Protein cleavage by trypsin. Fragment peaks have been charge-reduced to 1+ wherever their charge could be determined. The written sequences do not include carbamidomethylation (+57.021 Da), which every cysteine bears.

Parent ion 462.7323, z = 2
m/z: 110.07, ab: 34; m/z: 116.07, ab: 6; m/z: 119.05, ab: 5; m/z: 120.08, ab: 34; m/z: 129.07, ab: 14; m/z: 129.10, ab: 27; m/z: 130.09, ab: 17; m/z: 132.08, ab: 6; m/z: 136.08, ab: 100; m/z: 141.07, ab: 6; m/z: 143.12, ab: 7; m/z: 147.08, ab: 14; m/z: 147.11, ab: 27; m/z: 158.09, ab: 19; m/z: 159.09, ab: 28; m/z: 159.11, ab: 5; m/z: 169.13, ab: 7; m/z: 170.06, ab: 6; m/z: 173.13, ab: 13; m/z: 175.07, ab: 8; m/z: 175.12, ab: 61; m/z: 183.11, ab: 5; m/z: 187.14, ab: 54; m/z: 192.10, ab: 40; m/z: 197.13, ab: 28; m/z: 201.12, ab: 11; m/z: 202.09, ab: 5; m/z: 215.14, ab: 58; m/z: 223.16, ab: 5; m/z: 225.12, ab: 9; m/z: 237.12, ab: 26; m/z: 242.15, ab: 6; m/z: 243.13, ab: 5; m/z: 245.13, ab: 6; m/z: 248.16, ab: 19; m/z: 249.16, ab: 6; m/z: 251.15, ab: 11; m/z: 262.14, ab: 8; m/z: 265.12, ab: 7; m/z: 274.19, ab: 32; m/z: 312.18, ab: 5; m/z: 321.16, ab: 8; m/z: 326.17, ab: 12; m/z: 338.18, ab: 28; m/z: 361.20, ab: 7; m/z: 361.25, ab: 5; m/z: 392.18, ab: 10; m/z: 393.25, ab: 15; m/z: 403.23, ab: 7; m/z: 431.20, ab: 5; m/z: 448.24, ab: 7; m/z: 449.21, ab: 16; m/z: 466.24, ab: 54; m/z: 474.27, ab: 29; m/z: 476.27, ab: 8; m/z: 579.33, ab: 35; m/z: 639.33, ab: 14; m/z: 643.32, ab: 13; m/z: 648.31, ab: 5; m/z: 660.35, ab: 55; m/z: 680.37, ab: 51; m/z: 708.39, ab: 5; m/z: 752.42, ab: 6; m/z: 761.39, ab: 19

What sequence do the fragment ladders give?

Precursor: m/z 462.7323; charge: 2+; neutral mass: 923.450 Da.

y-ion series, C-terminus onward, starting at 19.018 (water plus a proton):
y1 175.12: +156.10 = R
y2 274.19: +99.07 = V
y3 403.23: +129.04 = E
y4 474.27: +71.04 = A
y5 660.35: +186.08 = W
y6 761.39: +101.04 = T
What is left from the last y ion to MH+: 163.07 = Y

The spectrum is assigned to YTWAEVR, calculated mass 923.450 Da.

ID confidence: almost certain
Peak assignments: 175.12 = y1, 274.19 = y2, 403.23 = y3, 474.27 = y4, 660.35 = y5, 761.39 = y6, 265.12 = b2, 158.09 = y1-NH3, 643.32 = y5-NH3, 237.12 = a2, 136.08 = Y immonium, 159.09 = W immonium